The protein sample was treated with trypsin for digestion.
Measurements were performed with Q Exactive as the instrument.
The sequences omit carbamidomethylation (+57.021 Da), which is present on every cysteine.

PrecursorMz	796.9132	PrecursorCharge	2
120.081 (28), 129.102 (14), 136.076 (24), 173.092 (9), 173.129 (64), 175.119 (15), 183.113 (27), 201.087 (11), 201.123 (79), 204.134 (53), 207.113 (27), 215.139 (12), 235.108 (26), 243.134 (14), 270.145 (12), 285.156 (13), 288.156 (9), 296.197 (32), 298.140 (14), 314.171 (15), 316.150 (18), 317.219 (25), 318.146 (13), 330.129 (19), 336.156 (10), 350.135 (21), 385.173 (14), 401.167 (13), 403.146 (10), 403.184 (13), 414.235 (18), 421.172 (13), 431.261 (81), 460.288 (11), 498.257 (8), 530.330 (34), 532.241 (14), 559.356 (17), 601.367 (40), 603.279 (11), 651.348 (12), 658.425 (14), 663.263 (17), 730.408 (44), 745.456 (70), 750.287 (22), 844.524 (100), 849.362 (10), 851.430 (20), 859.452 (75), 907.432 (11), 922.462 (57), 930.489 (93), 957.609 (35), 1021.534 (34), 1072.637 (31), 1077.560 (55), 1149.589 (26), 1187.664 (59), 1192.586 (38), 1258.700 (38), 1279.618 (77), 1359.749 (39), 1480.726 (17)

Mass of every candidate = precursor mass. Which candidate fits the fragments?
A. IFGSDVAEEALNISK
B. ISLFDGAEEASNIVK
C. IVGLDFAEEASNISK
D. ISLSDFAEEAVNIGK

The answer is D, ISLSDFAEEAVNIGK. Match counts for b and y ions: 0 for A, 2 for B, 0 for C and 12 for D.

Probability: 99%
Peaks accounted for:
204.134	y2
317.219	y3
431.261	y4
530.330	y5
601.367	y6
730.408	y7
859.452	y8
930.489	y9
1077.560	y10
1192.586	y11
1279.618	y12
201.123	b2
129.102	y1-H2O
414.235	y4-NH3
183.113	b2-H2O
296.197	b3-H2O
498.257	b5-H2O
173.129	a2
173.092	int. AE-CO
201.087	int. AE
270.145	int. SLS-H2O
285.156	int. AVN
288.156	int. SLS
298.140	int. LSD-H2O
316.150	int. LSD
330.129	int. AEE
350.135	int. SDF
401.167	int. AEEA
403.184	int. SLSD
421.172	int. SDFA
120.081	imm. F
Likely co-fragmented peptide: ELAMQVAAEIESFR, 2+, precursor 797.40. Ions: y1 175.119, b2 243.134, b3 314.171, y5 651.348, y7 851.430, y8 922.462, y9 1021.534, y10 1149.589